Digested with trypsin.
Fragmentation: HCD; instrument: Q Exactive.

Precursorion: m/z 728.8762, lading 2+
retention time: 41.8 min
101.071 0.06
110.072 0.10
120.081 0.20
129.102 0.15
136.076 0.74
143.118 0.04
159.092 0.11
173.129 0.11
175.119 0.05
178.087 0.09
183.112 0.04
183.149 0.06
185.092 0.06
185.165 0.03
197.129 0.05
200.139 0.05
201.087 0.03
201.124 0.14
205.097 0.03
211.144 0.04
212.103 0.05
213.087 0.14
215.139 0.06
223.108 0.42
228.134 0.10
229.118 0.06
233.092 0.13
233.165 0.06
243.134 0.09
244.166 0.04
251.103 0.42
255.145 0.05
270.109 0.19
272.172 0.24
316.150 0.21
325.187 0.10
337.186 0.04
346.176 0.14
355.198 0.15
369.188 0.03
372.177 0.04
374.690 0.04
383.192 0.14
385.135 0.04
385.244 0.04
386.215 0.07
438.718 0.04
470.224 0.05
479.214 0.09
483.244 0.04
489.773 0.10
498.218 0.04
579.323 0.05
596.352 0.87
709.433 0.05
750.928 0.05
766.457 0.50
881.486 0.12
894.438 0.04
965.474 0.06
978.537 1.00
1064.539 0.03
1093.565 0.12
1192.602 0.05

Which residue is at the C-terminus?
Residue: arginine (R).

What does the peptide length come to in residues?
It contains 13 residues.

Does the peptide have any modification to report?
No reportable modification.

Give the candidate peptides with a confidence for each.
#1 YSLDPDGLPLNPR [0.99]

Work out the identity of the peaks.
978.537 [y9], 596.352 [y5], 136.076 [Y immonium], 766.457 [y7], 251.103 [b2], 223.108 [a2], 272.172 [y2], 316.150 [int. SLD], 270.109 [int. PDG], 213.087 [int. DP], 383.192 [int. PDGL], 201.124 [int. SL], 346.176 [b3-H2O], 233.092 [b2-H2O], 881.486 [y8], 1093.565 [y10], 173.129 [int. SL-CO], 228.134 [int. LN], 489.773 [y9²⁺], 325.187 [int. PLN], 479.214 [b4], 386.215 [y3], 229.118 [int. LD], 183.149 [int. LP-CO], 185.092 [int. DP-CO], 200.139 [int. LN-CO], 709.433 [y6], 255.145 [y2-NH3], 212.103 [int. NP], 579.323 [y5-NH3], 175.119 [y1], 183.112 [int. SL-H2O], 385.135 [int. DPDG], 211.144 [int. LP], 369.188 [y3-NH3]

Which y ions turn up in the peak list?
y1, y2, y3, y5, y6, y7, y8, y9 and y10.

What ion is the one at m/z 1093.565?
The m/z 1093.565 peak is y10, meaning the last 10 residues (DPDGLPLNPR), charge 1+.